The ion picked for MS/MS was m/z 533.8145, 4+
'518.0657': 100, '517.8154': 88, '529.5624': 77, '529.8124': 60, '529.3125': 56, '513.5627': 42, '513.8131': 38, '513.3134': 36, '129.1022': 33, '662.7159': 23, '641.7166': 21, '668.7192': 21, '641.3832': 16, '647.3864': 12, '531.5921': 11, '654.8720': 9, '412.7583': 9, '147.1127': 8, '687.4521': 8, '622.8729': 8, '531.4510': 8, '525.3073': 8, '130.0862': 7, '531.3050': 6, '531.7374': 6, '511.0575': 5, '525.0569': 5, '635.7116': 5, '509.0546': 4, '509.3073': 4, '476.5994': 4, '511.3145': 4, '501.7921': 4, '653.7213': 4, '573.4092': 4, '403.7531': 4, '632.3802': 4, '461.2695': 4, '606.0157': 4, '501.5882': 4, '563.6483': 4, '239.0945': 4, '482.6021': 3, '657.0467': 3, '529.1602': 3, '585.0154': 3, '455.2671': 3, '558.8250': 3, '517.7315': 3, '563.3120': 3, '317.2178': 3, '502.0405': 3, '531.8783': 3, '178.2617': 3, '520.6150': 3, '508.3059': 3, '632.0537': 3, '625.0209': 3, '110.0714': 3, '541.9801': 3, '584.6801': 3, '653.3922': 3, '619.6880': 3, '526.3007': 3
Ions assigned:
147.1127: y1
317.2178: y3
573.4092: y5
687.4521: y6
412.7583: y7(2+)
531.3050: b4
654.8720: b10(2+)
482.6021: b11(3+)
520.6150: b12(3+)
563.3120: b13(3+)
606.0157: b14(3+)
625.0209: b15(3+)
662.7159: b16(3+)
129.1022: y1-H2O
130.0862: y1-NH3
517.8154: precursor-CH4SO(4+)
529.3125: precursor-H2O(4+)
529.5624: precursor-NH3(4+)
110.0714: imm. H
518.0657: precursor-CH4SO(4+) isotope
529.8124: precursor-NH3(4+) isotope
563.6483: b13(3+) isotope
Peptide call: FLRNM[Oxidation]RFAKKHNKKGLK (high, 99%)
Elemental formula: C96H162N32O21S | Precursor error: -1.1 ppm | Matched intensity: 61% | Cleavages seen: 8 of 16 | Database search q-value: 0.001 | From protein: Large ribosomal subunit protein eL29 (RPL29, P47914) | Protein positions: 39-55 | Species: Homo sapiens | Observed mass: 2131.229 Da | Order taken from the database: F1-N4, M5-K10

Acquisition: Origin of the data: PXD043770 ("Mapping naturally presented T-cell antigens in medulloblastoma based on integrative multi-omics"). The sample was prepared from Homo sapiens. Conditions of this sample: material: brain tumor tissue; clinical group: medulloblastoma; extract: HLA class II immunoprecipitation (Tü39 and L243). These peptides were analyzed without prior protease digestion. The instrument in this experiment was Orbitrap Fusion Lumos; ions were fragmented by HCD.